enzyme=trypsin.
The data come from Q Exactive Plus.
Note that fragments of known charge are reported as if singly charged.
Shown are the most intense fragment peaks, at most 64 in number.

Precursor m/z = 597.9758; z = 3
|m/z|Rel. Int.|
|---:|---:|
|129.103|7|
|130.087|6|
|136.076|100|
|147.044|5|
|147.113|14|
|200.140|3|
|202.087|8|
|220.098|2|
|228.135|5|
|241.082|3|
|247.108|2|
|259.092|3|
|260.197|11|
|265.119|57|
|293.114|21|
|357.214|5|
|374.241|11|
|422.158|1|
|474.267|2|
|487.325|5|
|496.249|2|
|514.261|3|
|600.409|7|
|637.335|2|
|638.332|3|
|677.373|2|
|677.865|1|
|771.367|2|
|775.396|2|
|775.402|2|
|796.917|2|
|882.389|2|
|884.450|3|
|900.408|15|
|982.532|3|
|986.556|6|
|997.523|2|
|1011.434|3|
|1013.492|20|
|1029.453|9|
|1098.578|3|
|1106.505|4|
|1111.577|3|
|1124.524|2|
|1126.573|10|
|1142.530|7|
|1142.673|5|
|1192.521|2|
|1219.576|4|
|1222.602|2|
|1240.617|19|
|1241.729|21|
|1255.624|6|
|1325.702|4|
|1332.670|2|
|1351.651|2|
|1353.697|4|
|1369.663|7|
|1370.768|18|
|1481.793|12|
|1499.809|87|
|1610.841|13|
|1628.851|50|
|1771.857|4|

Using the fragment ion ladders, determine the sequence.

A precursor at m/z 597.9758 with charge 3+ means a neutral mass of 1790.906 Da.

With water plus a proton (19.018) as the starting point, the y ladder from the C-terminus reads:
y1 147.113: +128.095 = K
y2 260.197: +113.084 = L/I
y3 374.241: +114.044 = N
y4 487.325: +113.084 = L/I
y5 600.409: +113.084 = L/I
y? 986.556: +386.147 = a gap, not read here
y? 1241.729: +255.173 = tentatively R + V, order unknown
y? 1370.768: +129.039 = E
y? 1499.809: +129.041 = E
y? 1628.851: +129.042 = E
From the last y ion up to MH+: 163.06 = Y

b series, read from the N-terminus, beginning at a proton (1.007):
b2 293.114: +292.107 = tentatively E + Y, order unknown
b3 422.158: +129.044 = E
b? 1192.521: +770.363 = a gap, not read here

Putting the steps together: YEEE<255.173><386.147>LLNLK. This is not a full sequence. Each L may be isoleucine.

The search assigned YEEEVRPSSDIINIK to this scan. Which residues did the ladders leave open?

VR weighs 255.170, for the gap of 255.173.
PSSD weighs 386.144, for the gap of 386.147.
Its calculated mass is 1790.905 Da, and the precursor gives 1790.906.

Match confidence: very high
Ions assigned: 136.076 Y immonium, 1499.809 y13, 265.119 a2, 1628.851 y14, 293.114 b2, 1241.729 y11, 1370.768 y12, 147.113 y1, 1610.841 y14-H2O, 1481.793 y13-H2O, 374.241 y3, 260.197 y2, 129.103 y1-H2O, 600.409 y5, 986.556 y9, 130.087 y1-NH3, 228.135 IN internal, 357.214 y3-NH3, 487.325 y4, 241.082 EE-H2O internal, 200.140 IN-CO internal, 514.261 EEVR internal, 259.092 EE internal, 677.373 y12-NH3 2+, 1192.521 b10, 422.158 b3, 677.865 y12-NH3 2+ isotope